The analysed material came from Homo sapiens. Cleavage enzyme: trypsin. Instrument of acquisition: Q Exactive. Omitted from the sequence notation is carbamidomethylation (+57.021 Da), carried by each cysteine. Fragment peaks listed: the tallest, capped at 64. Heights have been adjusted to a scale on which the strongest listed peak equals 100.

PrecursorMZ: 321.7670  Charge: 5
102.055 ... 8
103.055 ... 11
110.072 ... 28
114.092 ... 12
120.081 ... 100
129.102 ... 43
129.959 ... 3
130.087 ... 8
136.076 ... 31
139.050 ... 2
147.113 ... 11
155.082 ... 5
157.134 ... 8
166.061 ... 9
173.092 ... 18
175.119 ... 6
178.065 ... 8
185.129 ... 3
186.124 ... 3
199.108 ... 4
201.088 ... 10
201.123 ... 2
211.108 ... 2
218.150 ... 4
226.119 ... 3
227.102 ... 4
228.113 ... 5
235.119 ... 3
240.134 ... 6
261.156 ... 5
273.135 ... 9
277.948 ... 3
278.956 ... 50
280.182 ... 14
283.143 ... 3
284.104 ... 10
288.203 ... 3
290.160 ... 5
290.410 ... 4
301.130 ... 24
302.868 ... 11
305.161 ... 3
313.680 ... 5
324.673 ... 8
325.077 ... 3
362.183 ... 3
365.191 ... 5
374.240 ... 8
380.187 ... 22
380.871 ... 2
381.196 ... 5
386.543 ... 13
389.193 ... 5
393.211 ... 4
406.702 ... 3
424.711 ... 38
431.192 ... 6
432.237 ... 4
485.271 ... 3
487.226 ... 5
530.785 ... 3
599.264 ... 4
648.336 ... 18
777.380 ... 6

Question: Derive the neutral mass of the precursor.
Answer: 1603.799 Da; that is (m/z − 1.00728) times 5.

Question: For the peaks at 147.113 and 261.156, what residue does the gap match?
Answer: Subtraction gives 114.043, which matches the residue mass of asparagine (N) (114.043).

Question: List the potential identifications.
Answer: FYHPEKEDGKLNK
Conf.: high, 99%
Also possible: none found

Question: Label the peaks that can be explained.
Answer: 147.113 = y1+; 261.156 = y2+; 374.240 = y3+; 280.182 = y5++; 530.785 = y9++; 386.543 = y10+++; 129.102 = y1-H2O+; 130.087 = y1-NH3+; 393.211 = y7-H2O++; 283.143 = a2+; 599.264 = PEKED internal; 102.055 = immonium E; 110.072 = immonium H; 120.081 = immonium F; 136.076 = immonium Y

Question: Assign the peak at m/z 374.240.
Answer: m/z 374.240 = y3+; the last 3 residues (LNK), charge 1+.

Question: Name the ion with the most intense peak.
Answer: The ion observed at m/z 120.081 is immonium F. It represents the immonium ion of phenylalanine.